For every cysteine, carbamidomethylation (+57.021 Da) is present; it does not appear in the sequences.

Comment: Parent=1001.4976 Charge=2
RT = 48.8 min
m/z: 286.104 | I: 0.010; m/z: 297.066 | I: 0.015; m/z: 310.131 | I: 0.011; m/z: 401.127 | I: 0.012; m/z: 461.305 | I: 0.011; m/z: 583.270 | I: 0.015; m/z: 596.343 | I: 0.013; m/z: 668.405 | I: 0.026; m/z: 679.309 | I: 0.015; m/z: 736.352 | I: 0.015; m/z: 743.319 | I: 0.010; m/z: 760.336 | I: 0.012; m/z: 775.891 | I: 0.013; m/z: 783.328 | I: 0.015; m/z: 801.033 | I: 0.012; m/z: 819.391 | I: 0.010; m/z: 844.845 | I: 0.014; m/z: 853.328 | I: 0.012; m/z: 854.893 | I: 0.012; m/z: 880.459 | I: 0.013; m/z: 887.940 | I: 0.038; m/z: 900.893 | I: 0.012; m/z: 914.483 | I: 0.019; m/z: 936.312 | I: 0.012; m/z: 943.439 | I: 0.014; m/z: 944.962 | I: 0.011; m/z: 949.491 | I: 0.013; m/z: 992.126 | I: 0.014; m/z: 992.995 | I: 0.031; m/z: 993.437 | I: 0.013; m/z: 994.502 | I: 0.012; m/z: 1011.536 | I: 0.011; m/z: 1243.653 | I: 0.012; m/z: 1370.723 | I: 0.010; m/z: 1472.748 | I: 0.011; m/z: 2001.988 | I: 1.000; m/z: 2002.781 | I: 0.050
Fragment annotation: 668.405 is y6, 914.483 is y8, 1370.723 is y12, 944.962 is y17++, 760.336 is b7, 743.319 is b7-NH3, 943.439 is b9-NH3, 992.995 is precursor-NH3++
Likeliest peptide: LDSTNTQSLQMDHASLLK
Estimated probability: 90%
Mods: none
Calculated mass: 2000.9837 Da
Matched intensity: 9%
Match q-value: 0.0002
Precursor neutral mass: 2000.981 Da
Order not shown by the fragments: D2-T6, S8-Q10, M11-D12, H13-K18

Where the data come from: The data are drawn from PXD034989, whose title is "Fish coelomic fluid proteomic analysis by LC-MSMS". The study characterises the proteome of rainbow trout coelomic fluid and looks for proteins that explain why salmonid eggs stay viable after ovulation. Coelomic fluid from three salmonid species was compared with ovarian fluid from non-salmonid fishes. Rainbow trout coelomic fluid was also fractionated by gel filtration and anion exchange, and the fractions that preserved egg viability were analysed. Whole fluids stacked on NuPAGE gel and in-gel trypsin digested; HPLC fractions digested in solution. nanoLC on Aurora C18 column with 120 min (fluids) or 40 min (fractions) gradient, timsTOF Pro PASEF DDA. Digestion was done with trypsin. Source instrument: timsTOF Pro.